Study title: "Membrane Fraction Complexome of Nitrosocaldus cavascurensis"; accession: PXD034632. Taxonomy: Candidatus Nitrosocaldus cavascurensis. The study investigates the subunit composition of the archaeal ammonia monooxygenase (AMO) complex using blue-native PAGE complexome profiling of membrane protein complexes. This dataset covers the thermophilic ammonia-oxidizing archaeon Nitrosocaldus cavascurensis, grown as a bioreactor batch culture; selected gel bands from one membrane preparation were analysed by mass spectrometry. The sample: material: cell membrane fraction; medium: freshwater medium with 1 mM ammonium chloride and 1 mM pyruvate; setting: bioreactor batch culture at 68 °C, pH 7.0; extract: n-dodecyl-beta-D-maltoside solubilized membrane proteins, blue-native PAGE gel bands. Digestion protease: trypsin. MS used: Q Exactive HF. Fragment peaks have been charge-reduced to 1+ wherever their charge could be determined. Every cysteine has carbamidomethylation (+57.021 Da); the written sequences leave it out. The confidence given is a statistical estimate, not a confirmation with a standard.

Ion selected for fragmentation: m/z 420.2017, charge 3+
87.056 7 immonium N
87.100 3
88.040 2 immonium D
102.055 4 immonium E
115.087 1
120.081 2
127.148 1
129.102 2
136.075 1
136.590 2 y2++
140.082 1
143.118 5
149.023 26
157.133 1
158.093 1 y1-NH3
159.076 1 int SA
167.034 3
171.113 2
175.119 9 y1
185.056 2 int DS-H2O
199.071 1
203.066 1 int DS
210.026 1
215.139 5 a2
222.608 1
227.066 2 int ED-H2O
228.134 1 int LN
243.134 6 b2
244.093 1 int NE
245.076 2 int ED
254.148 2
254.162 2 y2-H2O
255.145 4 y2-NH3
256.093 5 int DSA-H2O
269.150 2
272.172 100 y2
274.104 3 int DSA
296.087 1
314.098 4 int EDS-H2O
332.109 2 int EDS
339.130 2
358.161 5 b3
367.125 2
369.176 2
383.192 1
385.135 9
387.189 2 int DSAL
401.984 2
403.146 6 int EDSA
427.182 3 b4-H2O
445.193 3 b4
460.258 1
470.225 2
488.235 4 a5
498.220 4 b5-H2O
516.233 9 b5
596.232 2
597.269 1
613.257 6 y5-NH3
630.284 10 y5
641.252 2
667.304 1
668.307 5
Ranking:
1. IEDSALNEDPR [very strong, 99%]
Modified residues: none
Formula: C51H83N15O22
Calculated mass: 1257.5837 Da
Share of listed intensity explained: 71%
Bonds covered: 7 of 10
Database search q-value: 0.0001
Protein: Putative Surface associated S-layer protein (NCAV_0187, A0A2K5AP30)
Position in protein: 624-634
Species: Candidatus Nitrosocaldus
Precursor neutral mass: 1257.583 Da
Residues the ladder does not order: I1-E2, N7-D9